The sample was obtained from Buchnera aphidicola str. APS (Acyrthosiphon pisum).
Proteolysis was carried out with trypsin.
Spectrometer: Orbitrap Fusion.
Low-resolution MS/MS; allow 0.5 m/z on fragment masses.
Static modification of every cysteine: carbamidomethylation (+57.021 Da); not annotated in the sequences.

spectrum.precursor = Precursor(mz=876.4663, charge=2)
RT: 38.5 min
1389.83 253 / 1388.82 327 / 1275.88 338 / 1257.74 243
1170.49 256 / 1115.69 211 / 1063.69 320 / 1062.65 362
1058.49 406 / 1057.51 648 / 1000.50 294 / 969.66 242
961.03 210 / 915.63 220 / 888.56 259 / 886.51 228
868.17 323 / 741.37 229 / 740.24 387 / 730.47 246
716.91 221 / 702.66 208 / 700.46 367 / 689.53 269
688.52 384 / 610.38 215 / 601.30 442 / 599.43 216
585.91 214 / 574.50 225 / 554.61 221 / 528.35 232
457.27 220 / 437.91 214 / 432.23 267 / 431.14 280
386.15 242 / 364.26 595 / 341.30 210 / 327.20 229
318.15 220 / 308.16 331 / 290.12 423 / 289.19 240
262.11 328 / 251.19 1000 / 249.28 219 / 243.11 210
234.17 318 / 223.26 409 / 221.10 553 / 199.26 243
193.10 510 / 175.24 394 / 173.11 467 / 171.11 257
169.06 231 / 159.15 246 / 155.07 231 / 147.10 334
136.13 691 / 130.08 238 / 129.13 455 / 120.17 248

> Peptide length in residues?
15 amino acid residues.

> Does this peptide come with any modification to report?
The answer is no.

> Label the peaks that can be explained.
y1 (175.24); y2 (262.11); y9 (1062.65); y11 (1275.88); y12 (1388.82); b2 (251.19); b3 (364.26); y11-H2O (1257.74); b5-NH3 (574.50); a2 (223.26); y12 13C (1389.83)

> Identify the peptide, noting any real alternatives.
LHILNVMNQALNESR
Estimated confidence: 99%
Also possible: none found

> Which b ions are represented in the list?
b2 and b3.

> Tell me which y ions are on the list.
y1, y2, y9, y11 and y12.